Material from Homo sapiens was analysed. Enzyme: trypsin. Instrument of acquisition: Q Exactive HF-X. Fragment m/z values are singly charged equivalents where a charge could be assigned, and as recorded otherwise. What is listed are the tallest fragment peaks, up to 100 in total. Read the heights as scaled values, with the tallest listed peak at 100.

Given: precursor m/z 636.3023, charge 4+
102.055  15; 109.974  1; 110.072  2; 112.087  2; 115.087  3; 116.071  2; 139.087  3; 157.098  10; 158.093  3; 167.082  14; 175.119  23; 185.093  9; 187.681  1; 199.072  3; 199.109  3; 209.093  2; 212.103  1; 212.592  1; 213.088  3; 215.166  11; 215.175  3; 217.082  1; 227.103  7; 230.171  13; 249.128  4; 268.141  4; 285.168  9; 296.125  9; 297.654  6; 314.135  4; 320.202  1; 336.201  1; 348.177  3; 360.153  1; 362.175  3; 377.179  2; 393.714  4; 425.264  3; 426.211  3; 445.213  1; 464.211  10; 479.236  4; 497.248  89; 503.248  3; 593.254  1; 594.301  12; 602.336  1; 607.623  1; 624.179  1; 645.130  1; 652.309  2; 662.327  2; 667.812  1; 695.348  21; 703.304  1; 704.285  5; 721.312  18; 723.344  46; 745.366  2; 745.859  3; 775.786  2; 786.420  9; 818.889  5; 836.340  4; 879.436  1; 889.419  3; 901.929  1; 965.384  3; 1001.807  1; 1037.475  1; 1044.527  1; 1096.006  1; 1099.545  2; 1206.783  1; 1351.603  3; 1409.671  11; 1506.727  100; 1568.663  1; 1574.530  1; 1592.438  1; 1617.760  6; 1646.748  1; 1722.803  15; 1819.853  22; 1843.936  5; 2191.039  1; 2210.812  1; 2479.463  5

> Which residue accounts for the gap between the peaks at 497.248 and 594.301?
With a residue mass of 97.053, proline (P) matches the gap of 97.053.

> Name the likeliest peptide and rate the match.
#1 AGRPDPEPSEPSK(+229.16)EDQESSDR, confident, 99%

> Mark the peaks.
  1506.727 y11
  497.248 b5
  723.344 b7
  175.119 y1
  1819.853 y14
  695.348 a7
  721.312 y6
  1722.803 y13
  102.055 imm. E
  167.082 PS-H2O internal
  230.171 tag ion
  594.301 b6
  1409.671 y10
  464.211 y4
  157.098 PS-CO internal
  296.125 EPS-H2O internal
  185.093 PS internal
  786.420 PSK(+229.16)ED internal
  285.168 b3
  227.103 PE internal
  1617.760 y12-H2O
  297.654 b6^2
  704.285 y6-NH3
  836.340 y7
  249.128 b5^2
  479.236 b5-H2O
  268.141 b3-NH3
  314.135 EPS internal
  889.419 b9-H2O
  199.109 PE-CO internal
  213.088 PD internal
  426.211 GRPD internal
  362.175 b7^2
  158.093 y1-NH3
  199.072 SE-H2O internal
  965.384 y8
  112.087 imm. R-NH3
  209.093 PE-H2O internal
  377.179 y3
  445.213 b9-H2O^2
  360.153 y3-NH3
  602.336 K(+229.16)ED internal
  593.254 y5
  703.304 y6-H2O
  217.082 SE internal

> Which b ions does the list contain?
b3, b5, b6 and b7.

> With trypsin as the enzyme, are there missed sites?
Yes, 1; the enzyme did not cut after K13.

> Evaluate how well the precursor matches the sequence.
Calculated m/z 636.3018 implies an error of +0.7 ppm.